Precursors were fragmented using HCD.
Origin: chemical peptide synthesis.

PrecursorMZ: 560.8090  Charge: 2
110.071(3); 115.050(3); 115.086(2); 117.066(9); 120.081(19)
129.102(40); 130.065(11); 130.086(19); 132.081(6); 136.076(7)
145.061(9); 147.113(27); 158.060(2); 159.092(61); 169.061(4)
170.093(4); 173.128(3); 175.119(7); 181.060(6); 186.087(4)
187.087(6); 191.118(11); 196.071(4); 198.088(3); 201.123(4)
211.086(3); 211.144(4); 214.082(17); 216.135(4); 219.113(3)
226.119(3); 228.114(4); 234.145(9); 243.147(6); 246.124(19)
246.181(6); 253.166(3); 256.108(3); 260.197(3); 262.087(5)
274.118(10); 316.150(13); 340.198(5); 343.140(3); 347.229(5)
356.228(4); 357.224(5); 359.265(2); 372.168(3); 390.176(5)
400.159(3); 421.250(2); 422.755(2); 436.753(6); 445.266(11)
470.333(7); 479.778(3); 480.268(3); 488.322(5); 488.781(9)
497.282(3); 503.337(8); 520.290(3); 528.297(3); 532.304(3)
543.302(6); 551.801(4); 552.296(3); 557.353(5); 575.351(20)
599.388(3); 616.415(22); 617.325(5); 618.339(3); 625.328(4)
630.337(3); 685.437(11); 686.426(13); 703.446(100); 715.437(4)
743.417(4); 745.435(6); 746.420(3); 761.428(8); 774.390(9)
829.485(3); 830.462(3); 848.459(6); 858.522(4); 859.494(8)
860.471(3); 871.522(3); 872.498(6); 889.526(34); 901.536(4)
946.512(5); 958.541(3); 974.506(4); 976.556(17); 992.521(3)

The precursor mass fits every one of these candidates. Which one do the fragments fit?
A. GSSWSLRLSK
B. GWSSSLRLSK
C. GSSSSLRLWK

The answer is A. The b and y ions that match come to 13 for A, 9 for B and 8 for C.

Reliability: 0.99
Fragment assignments: [(703.446, "y6"), (159.092, "immonium W"), (129.102, "y1-18"), (889.526, "y7"), (147.113, "y1"), (616.415, "y5"), (246.124, "internal-SW-28"), (130.086, "y1-17"), (976.556, "y8"), (214.082, "b3-18"), (686.426, "y6-17"), (445.266, "y7^2"), (685.437, "y6-18"), (274.118, "internal-SW"), (488.781, "y8^2"), (774.390, "b7"), (145.061, "b2"), (234.145, "y2"), (117.066, "a2"), (543.302, "internal-WSLR"), (436.753, "y7-17^2"), (872.498, "y7-17"), (357.224, "internal-SLR"), (347.229, "y3"), (946.512, "a9"), (551.801, "precursor-18^2"), (201.123, "internal-SL"), (974.506, "b9"), (216.135, "y2-18"), (400.159, "b4-18"), (552.296, "precursor-17^2"), (532.304, "y9^2"), (871.522, "y7-18"), (479.778, "y8-18^2"), (173.128, "internal-SL-28"), (480.268, "y8-17^2"), (599.388, "y5-17"), (256.108, "internal-SW-18"), (958.541, "y8-18")]